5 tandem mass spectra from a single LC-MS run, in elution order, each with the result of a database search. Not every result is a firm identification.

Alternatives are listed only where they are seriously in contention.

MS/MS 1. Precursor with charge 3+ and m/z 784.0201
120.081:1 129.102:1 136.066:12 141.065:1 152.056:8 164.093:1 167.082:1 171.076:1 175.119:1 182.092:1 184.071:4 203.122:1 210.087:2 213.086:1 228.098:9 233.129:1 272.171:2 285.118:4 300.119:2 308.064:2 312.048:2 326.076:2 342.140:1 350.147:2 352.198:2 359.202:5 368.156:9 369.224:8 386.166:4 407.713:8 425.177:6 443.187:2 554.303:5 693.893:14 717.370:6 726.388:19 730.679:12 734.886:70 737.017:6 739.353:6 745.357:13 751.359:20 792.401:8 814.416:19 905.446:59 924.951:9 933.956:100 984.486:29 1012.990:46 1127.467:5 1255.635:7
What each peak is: y1 175.119, b3-H3PO4 228.098, y2 272.171, b4-H3PO4 285.118, b3-H2O 308.064, b3 326.076, y3-NH3 352.198, y3 369.224, b5-H3PO4 386.166, y7++ 407.713, b6-H3PO4 443.187, y5 554.303, y6 717.370, y14++ 734.886, parent-H3PO4+++ 751.359, y15++ 792.401, y7 814.416, y17++ 905.446, y18-H2O++ 924.951, y18++ 933.956, y19++ 984.486, y20++ 1012.990, y12 1255.635
Possible sequences:
#1 S(ph)GTGTGPEDGRPSLGSPYGQPPR [very likely]
#2 SGT(ph)GTGPEDGRPSLGSPYGQPPR [long shot]
Localization is not certain.

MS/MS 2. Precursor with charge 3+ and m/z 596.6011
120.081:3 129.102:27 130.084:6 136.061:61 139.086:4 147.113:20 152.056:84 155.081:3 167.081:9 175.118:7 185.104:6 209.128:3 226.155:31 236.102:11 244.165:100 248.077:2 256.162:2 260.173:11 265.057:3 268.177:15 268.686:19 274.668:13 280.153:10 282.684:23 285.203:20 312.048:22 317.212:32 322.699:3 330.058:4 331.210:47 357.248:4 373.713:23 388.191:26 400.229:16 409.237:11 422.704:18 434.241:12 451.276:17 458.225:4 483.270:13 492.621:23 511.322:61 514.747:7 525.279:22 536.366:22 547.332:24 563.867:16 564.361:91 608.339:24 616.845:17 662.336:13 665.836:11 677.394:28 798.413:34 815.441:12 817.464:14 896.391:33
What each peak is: y1-H2O 129.102, y1-NH3 130.084, y1 147.113, int. PG 155.081, y2-H2O 226.155, y2 244.165, y5++ 256.162, int. PS(ph) 265.057, b2-NH3 268.177, b5-H3PO4++ 282.684, b2 285.203, b6-H3PO4++ 331.210, y3 357.248, y7++ 388.191, y8-H3PO4++ 422.704, b4-H3PO4 451.276, b8-H3PO4++ 458.225, y5 511.322, y10-H3PO4++ 514.747, b5-H3PO4 564.361, b5 662.336, y7-H3PO4 677.394
Possible sequences:
#1 KRPS(ph)LPSS(ph)PS(ph)PGLPK [very likely]
#2 KRPS(ph)LPS(ph)SPS(ph)PGLPK [long shot]
Localization is not certain.

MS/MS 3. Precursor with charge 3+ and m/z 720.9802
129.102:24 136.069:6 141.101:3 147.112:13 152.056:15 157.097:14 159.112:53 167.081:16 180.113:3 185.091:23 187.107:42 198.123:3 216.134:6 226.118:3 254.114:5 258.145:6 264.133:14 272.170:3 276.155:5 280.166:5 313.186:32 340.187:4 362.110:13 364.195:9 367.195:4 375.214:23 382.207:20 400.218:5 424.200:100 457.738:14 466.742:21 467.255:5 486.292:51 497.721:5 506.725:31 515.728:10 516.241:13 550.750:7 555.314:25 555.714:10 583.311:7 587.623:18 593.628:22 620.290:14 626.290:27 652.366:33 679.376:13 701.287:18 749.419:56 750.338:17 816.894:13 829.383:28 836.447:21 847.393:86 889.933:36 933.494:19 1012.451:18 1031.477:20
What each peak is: y1-H2O 129.102, y1 147.112, int. SP-CO 157.097, a2 159.112, int. SP-H2O 167.081, int. SP 185.091, b2 187.107, int. SK-H2O 198.123, int. SK 216.134, y2-H2O 258.145, y2 276.155, int. PSK 313.186, int. PLE 340.187, int. PPS(ph) 362.110, y7-H3PO4++ 375.214, int. SPSK 400.218, y7++ 424.200, y9-H3PO4++ 467.255, y4 486.292, y9++ 516.241, y10-H3PO4++ 550.750, y5-H3PO4 555.314, y6-H3PO4 652.366, int. PPS(ph)PLE 701.287, y7-H3PO4 749.419, y6 750.338, y7-H2O 829.383, y8-H3PO4 836.447, y7 847.393, y9-H3PO4 933.494, y9 1031.477
Possible sequences:
#1 VSPSKS(ph)PSLS(ph)PSPPS(ph)PLEK [toss-up]
#2 VSPS(ph)KSPSLS(ph)PSPPS(ph)PLEK [long shot]
#3 VSPSKSPS(ph)LS(ph)PSPPS(ph)PLEK [long shot]
#4 VS(ph)PSKSPSLS(ph)PSPPS(ph)PLEK [long shot]
Localization is not certain.

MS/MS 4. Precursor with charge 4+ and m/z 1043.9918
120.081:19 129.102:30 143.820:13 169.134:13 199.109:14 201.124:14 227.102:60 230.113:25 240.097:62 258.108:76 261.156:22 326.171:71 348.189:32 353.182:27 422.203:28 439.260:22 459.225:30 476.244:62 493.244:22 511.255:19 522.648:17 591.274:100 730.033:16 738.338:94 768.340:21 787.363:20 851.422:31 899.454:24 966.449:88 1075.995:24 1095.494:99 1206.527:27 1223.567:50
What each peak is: imm F 120.081, y1-H2O 129.102, int. PE-CO 199.109, int. LS 201.124, int. PE 227.102, a2 230.113, b2-H2O 240.097, b2 258.108, y2 261.156, int. PEV 326.171, y3 348.189, b3-H2O 353.182, y4-NH3 459.225, y4 476.244, b5-H2O 511.255, y5 591.274, y6 738.338, b7-H2O 768.340, y7 851.422, b8 899.454, y8 966.449, y9 1095.494, y10-NH3 1206.527, y10 1223.567
Possible sequences:
#1 EQLSAQELM(ox)ESGLQIQKS(ph)PEPEVLSTQEDLFDQSNK at M+1 [likely]
#2 EQLSAQELM(ox)ES(ph)GLQIQKSPEPEVLSTQEDLFDQSNK at M+1 [long shot]
Localization is not certain.

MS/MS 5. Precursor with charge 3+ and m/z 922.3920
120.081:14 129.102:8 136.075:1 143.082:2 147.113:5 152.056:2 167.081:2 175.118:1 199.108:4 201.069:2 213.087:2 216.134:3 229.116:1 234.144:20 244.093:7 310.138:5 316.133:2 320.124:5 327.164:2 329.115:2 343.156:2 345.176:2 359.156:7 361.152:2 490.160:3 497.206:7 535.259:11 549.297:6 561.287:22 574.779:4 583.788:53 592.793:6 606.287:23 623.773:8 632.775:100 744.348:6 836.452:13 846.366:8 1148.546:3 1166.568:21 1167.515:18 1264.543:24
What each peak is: imm F 120.081, y1-H2O 129.102, y1 147.113, int. TP 199.108, int. PD 213.087, a3 216.134, int. DL 229.116, y2 234.144, int. DQ 244.093, int. PPD 310.138, int. FGD 320.124, y3-H2O 345.176, b4 359.156, int. DQMD 490.160, y10-H3PO4++ 535.259, y5 561.287, y11-H3PO4++ 583.788, y11-H2O++ 623.773, y11++ 632.775, y7-H3PO4 744.348, b8 846.366, y11-H3PO4 1166.568, y11 1264.543
Possible sequences:
#1 SGVDQMDLFGDM(ox)STPPDLNS(ph)PTESK at M+1 [very likely]

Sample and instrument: The material is from Homo sapiens. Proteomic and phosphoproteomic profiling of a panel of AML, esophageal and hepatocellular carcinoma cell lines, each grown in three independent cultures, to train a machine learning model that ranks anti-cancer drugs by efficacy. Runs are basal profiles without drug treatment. Sample conditions: material: cancer cell line. Proteolysis was carried out with trypsin. The experiment used Q Exactive Plus as its mass spectrometer.